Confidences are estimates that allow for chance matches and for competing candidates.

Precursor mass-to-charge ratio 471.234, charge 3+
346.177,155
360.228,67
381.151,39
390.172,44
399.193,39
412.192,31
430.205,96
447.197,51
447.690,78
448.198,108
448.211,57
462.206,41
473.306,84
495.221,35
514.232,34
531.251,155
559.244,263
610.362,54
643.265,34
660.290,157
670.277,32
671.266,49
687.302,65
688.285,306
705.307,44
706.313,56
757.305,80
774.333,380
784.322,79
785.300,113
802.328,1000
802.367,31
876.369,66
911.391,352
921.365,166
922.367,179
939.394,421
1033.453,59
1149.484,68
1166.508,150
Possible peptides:
1) DRASEENHINVK | almost certain
Modifications: none
Chemical formula: C57H94N20O22
Theoretical neutral mass: 1410.6852 Da
Matched intensity: 80%
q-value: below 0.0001
Source protein: Vitellogenin (LOC100136426, A0A1S3P927)
Residues: 1435-1446
Residues the ladder does not order: D1-S4, V11-K12
Labelled peaks:
  360.228 y3
  381.151 int. ENH
  412.192 b4-H2O
  430.205 b4
  473.306 y4
  531.251 a5
  559.244 b5
  610.362 y5
  660.290 a6
  670.277 b6-H2O
  671.266 b6-NH3
  688.285 b6
  774.333 a7
  784.322 b7-H2O
  785.300 b7-NH3
  802.328 b7
  911.391 a8
  921.365 b8-H2O
  922.367 b8-NH3
  939.394 b8
  1149.484 b10-NH3
  1166.508 b10

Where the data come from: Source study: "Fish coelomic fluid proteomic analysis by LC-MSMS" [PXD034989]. Proteolysis was carried out with trypsin. Analysis was carried out on timsTOF Pro.